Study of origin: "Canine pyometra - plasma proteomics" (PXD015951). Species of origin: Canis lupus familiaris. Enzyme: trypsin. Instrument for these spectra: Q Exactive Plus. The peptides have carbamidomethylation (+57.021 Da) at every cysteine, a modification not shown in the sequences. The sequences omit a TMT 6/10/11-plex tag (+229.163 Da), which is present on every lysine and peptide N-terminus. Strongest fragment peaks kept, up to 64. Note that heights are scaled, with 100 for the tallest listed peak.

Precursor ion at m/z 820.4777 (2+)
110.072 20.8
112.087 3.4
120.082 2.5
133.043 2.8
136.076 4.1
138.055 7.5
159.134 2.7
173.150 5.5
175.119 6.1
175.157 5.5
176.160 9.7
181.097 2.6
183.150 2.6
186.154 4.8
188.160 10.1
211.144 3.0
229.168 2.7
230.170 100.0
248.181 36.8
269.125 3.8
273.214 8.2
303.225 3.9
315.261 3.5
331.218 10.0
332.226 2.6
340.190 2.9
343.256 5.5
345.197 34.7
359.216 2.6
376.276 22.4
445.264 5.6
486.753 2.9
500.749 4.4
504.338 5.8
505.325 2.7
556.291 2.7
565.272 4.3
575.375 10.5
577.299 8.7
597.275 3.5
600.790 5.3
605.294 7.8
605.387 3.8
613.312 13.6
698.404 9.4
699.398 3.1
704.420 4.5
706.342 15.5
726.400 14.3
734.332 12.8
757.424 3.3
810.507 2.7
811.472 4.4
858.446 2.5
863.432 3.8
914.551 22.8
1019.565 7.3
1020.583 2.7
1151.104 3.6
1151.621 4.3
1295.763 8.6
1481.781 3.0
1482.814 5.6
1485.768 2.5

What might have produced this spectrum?
DPNGLPLEAQK - 0.99

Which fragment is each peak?
tag ion 230.17; int. PNG 269.13; b1 345.20; y1 376.28; y2 504.34; y7-H2O²⁺ 505.33; b3 556.29; y3 575.38; b4 613.31; a5 698.40; y4 704.42; b5 726.40; precursor-H2O²⁺ 811.47; y6 914.55; y10 1295.76

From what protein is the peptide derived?
Plasma retinol-binding protein (A0A8C0N622), residues 318 to 328 (not unique: other genes encoding it, 3).

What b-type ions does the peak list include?
b1, b3, b4 and b5.

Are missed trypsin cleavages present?
None were missed.